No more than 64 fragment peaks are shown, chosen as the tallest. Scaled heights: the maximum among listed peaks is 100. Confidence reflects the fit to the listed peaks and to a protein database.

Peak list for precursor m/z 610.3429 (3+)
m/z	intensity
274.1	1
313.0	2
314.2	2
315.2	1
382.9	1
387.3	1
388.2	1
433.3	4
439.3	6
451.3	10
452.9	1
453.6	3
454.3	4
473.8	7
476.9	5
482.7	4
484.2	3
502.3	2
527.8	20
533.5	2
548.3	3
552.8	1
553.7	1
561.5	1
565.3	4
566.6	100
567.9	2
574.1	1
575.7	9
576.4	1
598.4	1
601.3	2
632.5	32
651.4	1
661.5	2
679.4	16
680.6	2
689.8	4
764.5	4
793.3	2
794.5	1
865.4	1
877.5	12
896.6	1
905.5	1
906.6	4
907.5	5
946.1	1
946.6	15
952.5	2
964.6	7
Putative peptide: (+304.21)-CNEIISWLDK(+304.21)
Confidence: firm
Alternatives: none
Modified residues: a TMTpro tag on the N-terminus and a TMTpro tag on K10 | Calculated mass: 1828.0050 Da | Mass error: +1.0 ppm | Intensity explained: 74% | Bonds covered: 6 of 9 | From protein: Heat shock cognate 71 kDa protein (Hspa8, P63017) | Organism: Mus musculus | Neutral mass: 1828.007 Da | Stretches of unproven order: C1-I4
Annotation:
ion	m/z
y1	451.3
y3	679.4
y5	952.5
y5²⁺	476.9
y6²⁺	533.5
b4	764.5
b5	877.5
b5²⁺	439.3
b6	964.6
b7²⁺	575.7
b8²⁺	632.5
b9²⁺	689.8
y2-H2O	548.3
y3-H2O	661.5
b6-H2O	946.6
b6-H2O²⁺	473.8
y2 or b7-H2O²⁺	566.6
y3 M+1	680.6

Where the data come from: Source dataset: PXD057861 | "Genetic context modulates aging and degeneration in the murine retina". Organism(s): Mus musculus. Sample details: material: retina; mixed conditions: nine mouse strains at 4, 12 and 18 months, both sexes, plus pooled carrier channel. Cleaved with trypsin. MS instrument: Orbitrap Eclipse | fragmentation: CID. The fragment scans are low resolution (about ±0.5 m/z).